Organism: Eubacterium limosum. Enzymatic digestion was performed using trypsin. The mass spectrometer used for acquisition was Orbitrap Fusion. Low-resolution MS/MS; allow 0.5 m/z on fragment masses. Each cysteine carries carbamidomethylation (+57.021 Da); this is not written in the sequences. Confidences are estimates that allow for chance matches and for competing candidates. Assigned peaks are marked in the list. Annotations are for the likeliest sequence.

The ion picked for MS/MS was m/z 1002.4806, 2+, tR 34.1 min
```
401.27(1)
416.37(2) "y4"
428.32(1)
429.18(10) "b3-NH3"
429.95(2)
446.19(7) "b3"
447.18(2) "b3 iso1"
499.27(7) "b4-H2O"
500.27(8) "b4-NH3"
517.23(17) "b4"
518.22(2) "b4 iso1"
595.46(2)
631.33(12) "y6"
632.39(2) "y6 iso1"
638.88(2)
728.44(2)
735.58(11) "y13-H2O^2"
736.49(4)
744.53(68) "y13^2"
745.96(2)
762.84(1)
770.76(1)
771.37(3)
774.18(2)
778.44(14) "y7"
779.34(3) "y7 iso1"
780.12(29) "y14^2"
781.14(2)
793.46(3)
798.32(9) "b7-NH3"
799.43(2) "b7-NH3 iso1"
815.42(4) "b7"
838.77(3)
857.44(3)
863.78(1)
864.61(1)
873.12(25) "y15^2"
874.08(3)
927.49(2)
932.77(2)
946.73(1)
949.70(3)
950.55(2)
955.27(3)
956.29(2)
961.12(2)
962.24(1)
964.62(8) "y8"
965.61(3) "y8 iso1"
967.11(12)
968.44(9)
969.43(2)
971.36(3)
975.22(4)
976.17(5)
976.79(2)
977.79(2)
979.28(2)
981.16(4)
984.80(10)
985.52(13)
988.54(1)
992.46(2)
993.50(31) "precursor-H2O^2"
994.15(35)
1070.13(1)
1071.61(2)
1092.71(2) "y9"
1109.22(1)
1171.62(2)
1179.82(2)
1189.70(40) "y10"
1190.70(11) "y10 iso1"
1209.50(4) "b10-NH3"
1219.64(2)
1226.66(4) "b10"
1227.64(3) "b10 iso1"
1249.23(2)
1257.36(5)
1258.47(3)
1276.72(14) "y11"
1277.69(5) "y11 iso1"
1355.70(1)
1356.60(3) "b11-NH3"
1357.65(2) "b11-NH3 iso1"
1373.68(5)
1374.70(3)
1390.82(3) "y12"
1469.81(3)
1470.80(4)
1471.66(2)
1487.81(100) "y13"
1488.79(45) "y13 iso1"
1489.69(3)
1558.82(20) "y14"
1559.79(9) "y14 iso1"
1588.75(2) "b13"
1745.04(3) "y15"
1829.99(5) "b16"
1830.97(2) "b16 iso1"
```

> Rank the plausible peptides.
QMWAPNSPQWFNTGLAR, probability 99%

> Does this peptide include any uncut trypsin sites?
Zero.

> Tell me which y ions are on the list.
y4, y6, y7, y8, y9, y10, y11, y12, y13, y14 and y15.

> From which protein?
Vitamin B12-dependent ribonucleotide reductase (B2M23_17070, A0AAC9QWY7), residues 126 to 142 (shared; other genes: 1).